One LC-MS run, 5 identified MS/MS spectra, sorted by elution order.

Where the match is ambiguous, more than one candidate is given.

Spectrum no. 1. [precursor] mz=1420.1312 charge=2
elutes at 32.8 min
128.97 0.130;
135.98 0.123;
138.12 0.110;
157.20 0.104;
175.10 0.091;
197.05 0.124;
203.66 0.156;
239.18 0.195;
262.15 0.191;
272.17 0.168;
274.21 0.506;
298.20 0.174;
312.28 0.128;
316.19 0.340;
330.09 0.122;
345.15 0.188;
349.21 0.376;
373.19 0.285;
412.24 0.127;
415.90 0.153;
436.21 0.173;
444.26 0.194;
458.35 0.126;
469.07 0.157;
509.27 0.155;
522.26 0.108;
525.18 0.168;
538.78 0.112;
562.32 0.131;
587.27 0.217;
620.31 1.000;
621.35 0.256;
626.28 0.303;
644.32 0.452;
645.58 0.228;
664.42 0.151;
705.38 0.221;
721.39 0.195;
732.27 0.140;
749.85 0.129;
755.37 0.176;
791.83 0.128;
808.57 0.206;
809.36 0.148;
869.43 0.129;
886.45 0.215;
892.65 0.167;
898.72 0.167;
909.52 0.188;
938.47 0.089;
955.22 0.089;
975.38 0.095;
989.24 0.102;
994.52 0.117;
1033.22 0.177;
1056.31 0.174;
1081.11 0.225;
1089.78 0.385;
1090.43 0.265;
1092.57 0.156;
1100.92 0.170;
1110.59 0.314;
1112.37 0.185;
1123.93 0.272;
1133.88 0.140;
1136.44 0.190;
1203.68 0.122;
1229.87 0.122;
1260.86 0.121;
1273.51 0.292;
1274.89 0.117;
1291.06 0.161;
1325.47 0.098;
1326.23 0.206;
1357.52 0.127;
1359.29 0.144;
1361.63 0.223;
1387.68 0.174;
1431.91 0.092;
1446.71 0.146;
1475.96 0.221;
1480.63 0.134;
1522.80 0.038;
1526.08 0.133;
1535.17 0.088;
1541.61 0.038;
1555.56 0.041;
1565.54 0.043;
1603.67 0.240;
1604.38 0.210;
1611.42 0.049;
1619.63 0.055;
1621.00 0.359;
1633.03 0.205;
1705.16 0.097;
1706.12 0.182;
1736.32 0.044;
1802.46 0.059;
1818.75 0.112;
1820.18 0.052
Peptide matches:
#1 SADVTTSPYVDTQNSYGGSTSTPSSSSR	99%
Molecular formula: C115H179N33O51 | Precursor mass error: +1.8 ppm | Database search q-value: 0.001 | Protein match: Hamartin (Tsc1, Q9EP53) | Observed mass: 2838.248 Da
Identified fragments:
| m/z | ion |
|---|---|
| 620.31 | y6 |
| 274.21 | b3 |
| 644.32 | b7-H2O |
| 1089.78 | y21 2+ |
| 349.21 | y3 |
| 1110.59 | y12 |
| 1273.51 | y13 |
| 373.19 | b4 |
| 621.35 | y6 M+1 |
| 808.57 | y8 |
| 721.39 | y7 |
| 262.15 | y2 |
| 1136.44 | b11 |
| 345.15 | a4 |
| 909.52 | y9 |
| 436.21 | y4 |
| 1092.57 | y12-H2O |
| 135.98 | imm. Y |
| 1818.75 | y18 |
| 157.20 | y1-H2O |
| 175.10 | y1 |

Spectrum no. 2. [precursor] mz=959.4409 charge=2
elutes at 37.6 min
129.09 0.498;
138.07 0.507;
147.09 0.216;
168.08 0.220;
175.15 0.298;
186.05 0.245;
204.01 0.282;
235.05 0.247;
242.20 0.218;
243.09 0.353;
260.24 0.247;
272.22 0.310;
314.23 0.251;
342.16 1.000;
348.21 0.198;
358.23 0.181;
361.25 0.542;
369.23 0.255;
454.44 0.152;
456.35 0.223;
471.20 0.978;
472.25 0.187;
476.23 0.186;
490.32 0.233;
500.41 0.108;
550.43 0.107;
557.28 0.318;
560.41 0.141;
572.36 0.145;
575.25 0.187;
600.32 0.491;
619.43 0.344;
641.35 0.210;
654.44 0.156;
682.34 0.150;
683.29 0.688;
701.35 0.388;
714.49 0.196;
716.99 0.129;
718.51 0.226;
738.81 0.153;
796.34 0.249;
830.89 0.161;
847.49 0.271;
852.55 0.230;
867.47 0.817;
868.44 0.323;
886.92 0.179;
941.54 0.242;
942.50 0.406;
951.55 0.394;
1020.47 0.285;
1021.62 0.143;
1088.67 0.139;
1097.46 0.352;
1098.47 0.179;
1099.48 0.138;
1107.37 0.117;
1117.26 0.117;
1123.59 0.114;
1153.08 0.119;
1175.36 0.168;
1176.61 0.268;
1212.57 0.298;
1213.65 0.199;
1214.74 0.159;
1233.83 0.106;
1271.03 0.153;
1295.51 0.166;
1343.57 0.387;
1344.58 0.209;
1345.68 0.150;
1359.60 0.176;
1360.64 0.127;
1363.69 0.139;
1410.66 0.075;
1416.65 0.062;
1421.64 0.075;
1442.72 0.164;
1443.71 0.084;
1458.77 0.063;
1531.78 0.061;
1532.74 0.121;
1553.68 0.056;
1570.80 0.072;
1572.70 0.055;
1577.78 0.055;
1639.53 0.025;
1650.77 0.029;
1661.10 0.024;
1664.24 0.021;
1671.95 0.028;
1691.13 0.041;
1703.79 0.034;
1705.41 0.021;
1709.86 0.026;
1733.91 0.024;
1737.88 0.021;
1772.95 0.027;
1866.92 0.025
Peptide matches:
#1 M[Oxidation]SLQVMDTEPEGQSPPR	99%
Molecular formula: C78H128N22O30S2 | Precursor mass error: +3.4 ppm | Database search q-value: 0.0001 | Protein match: Phospholipid phosphatase-related protein type 4 (Plppr4, Q7TME0) | Observed mass: 1916.867 Da
Identified fragments:
| m/z | ion |
|---|---|
| 867.47 | y8 |
| 1343.57 | y12 |
| 1097.46 | y10 |
| 868.44 | y8 M+1 |
| 557.28 | b5-H2O |
| 272.22 | y2 |
| 175.15 | y1 |
| 1212.57 | y11 |
| 369.23 | y3 |
| 235.05 | b2 |
| 456.35 | y4 |
| 641.35 | y6 |
| 1344.58 | y12 M+1 |
| 1213.65 | y11 M+1 |
| 348.21 | b3 |
| 575.25 | b5 |
| 476.23 | b4 |
| 1098.47 | y10 M+1 |
| 1442.72 | y13 |
| 1532.74 | b14-NH3 |
| 1443.71 | y13 M+1 |
| 1570.80 | y14 |
| 1531.78 | b14-H2O |
| 1553.68 | y14-NH3 |

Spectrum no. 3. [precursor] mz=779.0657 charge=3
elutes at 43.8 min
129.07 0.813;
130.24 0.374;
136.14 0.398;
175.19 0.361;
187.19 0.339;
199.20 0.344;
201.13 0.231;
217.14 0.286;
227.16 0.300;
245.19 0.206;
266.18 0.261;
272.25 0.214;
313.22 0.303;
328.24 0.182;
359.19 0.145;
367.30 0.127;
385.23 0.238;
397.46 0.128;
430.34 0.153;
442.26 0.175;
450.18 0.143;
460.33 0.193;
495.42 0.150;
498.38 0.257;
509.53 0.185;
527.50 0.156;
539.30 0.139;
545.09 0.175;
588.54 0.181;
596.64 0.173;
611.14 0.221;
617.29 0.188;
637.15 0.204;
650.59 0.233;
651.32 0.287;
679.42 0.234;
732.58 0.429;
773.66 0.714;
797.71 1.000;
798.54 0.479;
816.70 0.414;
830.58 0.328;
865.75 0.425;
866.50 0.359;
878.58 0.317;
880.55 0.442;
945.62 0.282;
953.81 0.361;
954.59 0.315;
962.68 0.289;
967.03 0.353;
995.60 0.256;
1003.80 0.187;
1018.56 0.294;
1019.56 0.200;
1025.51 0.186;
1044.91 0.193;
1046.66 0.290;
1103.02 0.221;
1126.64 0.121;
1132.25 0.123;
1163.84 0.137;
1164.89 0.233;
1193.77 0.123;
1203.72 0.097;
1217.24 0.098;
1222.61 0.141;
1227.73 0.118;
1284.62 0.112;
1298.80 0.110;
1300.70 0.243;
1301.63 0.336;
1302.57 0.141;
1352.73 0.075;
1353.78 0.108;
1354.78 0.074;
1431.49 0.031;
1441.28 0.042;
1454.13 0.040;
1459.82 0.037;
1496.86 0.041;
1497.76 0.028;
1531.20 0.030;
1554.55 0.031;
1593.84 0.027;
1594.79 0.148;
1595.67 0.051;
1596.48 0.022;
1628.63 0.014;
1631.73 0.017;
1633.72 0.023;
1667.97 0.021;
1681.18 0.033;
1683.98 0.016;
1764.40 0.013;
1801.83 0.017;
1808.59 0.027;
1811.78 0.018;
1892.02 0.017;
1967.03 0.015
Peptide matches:
#1 QGPFPSKPPVPDNDEIWKQR	90%
Molecular formula: C106H159N29O31 | Precursor mass error: -0.2 ppm | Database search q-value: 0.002 | Protein match: Protein PRRC2C (Prrc2c, Q3TLH4) | Observed mass: 2334.175 Da
Identified fragments:
| m/z | ion |
|---|---|
| 797.71 | y13 2+ |
| 175.19 | y1 |
| 953.81 | y16 2+ |
| 651.32 | y10 2+ |
| 266.18 | b3-NH3 |
| 1300.70 | y10 |
| 617.29 | y4 |
| 509.53 | b10-H2O 2+ |
| 545.09 | y8 2+ |
| 527.50 | b5 |
| 430.34 | b4 or y6 2+ |
| 1203.72 | y9 |
| 1496.86 | y12 |
| 1459.82 | b14-NH3 |
| 1497.76 | y12 M+1 |
| 1593.84 | y13 |

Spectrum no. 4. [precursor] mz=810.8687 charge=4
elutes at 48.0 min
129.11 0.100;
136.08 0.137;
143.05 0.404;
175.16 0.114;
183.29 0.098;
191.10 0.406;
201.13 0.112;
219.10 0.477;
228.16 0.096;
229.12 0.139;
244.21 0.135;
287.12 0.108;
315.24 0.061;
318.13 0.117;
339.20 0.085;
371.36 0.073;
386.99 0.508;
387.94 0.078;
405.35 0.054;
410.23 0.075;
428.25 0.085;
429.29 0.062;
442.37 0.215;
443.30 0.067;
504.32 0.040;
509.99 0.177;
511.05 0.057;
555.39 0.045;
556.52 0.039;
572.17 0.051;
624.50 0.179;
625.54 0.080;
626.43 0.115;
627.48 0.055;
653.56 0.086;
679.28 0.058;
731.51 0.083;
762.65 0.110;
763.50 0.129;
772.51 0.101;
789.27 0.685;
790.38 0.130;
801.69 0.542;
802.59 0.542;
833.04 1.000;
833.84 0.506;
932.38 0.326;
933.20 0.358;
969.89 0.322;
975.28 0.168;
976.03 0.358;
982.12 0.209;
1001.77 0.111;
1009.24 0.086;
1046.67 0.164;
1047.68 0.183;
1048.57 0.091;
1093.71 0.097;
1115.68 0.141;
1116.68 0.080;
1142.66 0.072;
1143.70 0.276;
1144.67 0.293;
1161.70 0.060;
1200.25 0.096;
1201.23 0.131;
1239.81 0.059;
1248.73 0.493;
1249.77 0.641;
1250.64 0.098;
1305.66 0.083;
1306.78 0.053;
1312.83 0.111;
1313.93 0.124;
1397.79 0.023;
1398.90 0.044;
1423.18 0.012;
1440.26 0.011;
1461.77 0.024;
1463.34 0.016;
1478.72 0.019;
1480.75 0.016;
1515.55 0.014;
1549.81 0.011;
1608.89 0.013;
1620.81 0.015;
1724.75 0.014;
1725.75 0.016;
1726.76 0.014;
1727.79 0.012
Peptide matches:
#1 SMVEGLGAPLGHEGEEGEVDNDMDSPGSLRR	99%
Molecular formula: C131H210N40O52S2 | Precursor mass error: -0.1 ppm | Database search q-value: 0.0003 | Protein match: Rho guanine nucleotide exchange factor 26 (Arhgef26, D3YYY8) | Observed mass: 3239.446 Da
Identified fragments:
| m/z | ion |
|---|---|
| 833.04 | y23 3+ |
| 386.99 | y7 2+ |
| 1248.73 | y23 2+ |
| 219.10 | b2 |
| 191.10 | a2 |
| 932.38 | y27 3+ |
| 1143.70 | y21 2+ |
| 982.12 | y18 2+ |
| 624.50 | y11 2+ |
| 509.99 | y9 2+ |
| 975.28 | y28 3+ |
| 1046.67 | y19 2+ |
| 318.13 | b3 |
| 175.16 | y1 |
| 201.13 | b2-H2O |
| 1312.83 | y25 2+ |
| 772.51 | y7 |
| 1200.25 | y22 2+ |
| 731.51 | y13 2+ |
| 1398.90 | b28 2+ |
| 504.32 | b5 |
| 1461.77 | y13 |
| 1397.79 | y27 2+ |

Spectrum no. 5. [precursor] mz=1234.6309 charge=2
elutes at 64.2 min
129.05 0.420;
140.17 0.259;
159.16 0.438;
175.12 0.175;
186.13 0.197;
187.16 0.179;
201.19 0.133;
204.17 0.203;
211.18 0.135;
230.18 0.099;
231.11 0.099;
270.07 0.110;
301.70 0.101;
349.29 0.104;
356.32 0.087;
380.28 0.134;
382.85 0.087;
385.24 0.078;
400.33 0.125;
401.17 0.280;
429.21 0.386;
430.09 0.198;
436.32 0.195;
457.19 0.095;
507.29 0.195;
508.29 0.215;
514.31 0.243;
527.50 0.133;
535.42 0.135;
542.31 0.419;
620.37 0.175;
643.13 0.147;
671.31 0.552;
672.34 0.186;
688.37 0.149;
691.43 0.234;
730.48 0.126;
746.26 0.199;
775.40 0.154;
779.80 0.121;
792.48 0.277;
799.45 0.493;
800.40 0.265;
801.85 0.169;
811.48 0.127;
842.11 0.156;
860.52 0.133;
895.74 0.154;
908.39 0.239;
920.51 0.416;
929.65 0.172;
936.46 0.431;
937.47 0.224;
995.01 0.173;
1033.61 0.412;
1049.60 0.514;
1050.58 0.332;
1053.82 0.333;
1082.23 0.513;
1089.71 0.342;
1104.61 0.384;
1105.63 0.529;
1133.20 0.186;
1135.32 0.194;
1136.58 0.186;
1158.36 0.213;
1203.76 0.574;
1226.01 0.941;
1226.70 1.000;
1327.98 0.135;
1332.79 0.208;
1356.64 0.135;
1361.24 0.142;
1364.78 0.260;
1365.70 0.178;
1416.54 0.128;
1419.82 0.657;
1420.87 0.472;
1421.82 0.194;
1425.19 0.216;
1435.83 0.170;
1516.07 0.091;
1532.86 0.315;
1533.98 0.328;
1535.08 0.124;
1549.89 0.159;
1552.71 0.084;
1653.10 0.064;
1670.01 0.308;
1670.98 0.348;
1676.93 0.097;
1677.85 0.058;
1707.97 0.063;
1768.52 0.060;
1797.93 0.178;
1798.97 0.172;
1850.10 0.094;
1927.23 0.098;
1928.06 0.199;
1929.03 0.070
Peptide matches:
#1 SGFHLEQHLSEVALQTALASSSR	99%
Molecular formula: C106H170N32O36 | Precursor mass error: +0.7 ppm | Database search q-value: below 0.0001 | Protein match: Protein furry homolog (Fry, E9Q8I9) | Observed mass: 2467.247 Da
Identified fragments:
| m/z | ion |
|---|---|
| 1226.01 | precursor-H2O 2+ |
| 1419.82 | y14 |
| 1203.76 | y12 |
| 671.31 | b6 |
| 1049.60 | b9 |
| 799.45 | b7 |
| 1420.87 | y14 M+1 |
| 936.46 | b8 |
| 542.31 | b5 |
| 920.51 | y9 |
| 1033.61 | y10 |
| 429.21 | b4 |
| 1104.61 | y11 |
| 1670.98 | y16 M+1 |
| 1050.58 | b9 M+1 |
| 1533.98 | y15 M+1 |
| 1532.86 | y15 |
| 1670.01 | y16 |
| 401.17 | a4 |
| 792.48 | y8 |
| 800.40 | b7 M+1 |
| 1364.78 | b12 |
| 514.31 | a5 |
| 908.39 | a8 |
| 691.43 | y7 |
| 937.47 | b8 M+1 |
| 1332.79 | y13 |
| 436.32 | y4 |
| 507.29 | y5 |
| 1136.58 | b10 |
| 672.34 | b6 M+1 |
| 1365.70 | b12 M+1 |
| 1797.93 | y17 |
| 620.37 | y6 |
| 175.12 | y1 |
| 1798.97 | y17 M+1 |
| 1435.83 | b13 |
| 775.40 | y8-NH3 |
| 349.29 | y3 |
| 1676.93 | b15 |
| 1677.85 | b15 M+1 |

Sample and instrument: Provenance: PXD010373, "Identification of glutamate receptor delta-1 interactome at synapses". This one is from Mus musculus. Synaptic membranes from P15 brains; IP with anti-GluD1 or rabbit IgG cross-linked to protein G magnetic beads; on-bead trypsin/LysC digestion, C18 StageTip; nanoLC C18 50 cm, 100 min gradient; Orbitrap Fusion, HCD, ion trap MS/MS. Sample conditions: strain: Swiss; material: brain synaptic membrane fraction; time: postnatal day 15; extract: immunoprecipitation, on-bead tryptic digest. Enzyme: trypsin. Tandem mass spectra were obtained on Orbitrap Fusion Lumos by means of HCD fragmentation. MS2 resolution: low (0.5 m/z tolerance).